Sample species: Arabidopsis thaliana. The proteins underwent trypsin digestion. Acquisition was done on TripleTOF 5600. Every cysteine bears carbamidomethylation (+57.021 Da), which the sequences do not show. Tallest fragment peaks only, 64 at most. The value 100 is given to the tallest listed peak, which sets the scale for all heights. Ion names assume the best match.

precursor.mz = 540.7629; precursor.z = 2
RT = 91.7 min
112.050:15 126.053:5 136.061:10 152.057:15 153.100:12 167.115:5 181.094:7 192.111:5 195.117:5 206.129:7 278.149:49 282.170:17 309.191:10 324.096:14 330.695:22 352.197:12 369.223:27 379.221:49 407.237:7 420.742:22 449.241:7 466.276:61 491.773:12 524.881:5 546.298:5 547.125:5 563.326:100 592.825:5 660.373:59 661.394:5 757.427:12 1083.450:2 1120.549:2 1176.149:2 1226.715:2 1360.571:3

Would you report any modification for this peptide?
Yes, list phosphorylation on T3.

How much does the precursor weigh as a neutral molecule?
Taking the proton mass 1.00728 off the m/z and then multiplying by 2 gives 1079.511 Da.

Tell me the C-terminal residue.
Arginine, symbol R.

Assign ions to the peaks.
y3 +PPR (369.223), y4 +P (466.276), y5 +P (563.326), y5++ (282.170), y6 +P (660.373), y6++ (330.695), y7 +P (757.427), y7++ (379.221), b3 +AAT(ph) (324.096), y3-NH3 (352.197), y5-NH3 (546.298), y8-H3PO4++ (420.742), precursor-H3PO4++ (491.773)

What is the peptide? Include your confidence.
* AAT(ph)PPPPPPR (confidence 0.99)

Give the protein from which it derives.
Putative extensin (At2g46630, Q9ZNU3), residues 109 to 118; number of other genes with the same peptide: 1.

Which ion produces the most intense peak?
The peak at m/z 563.326 is assigned to y5, which represents the last 5 residues (PPPPR), charge 1+.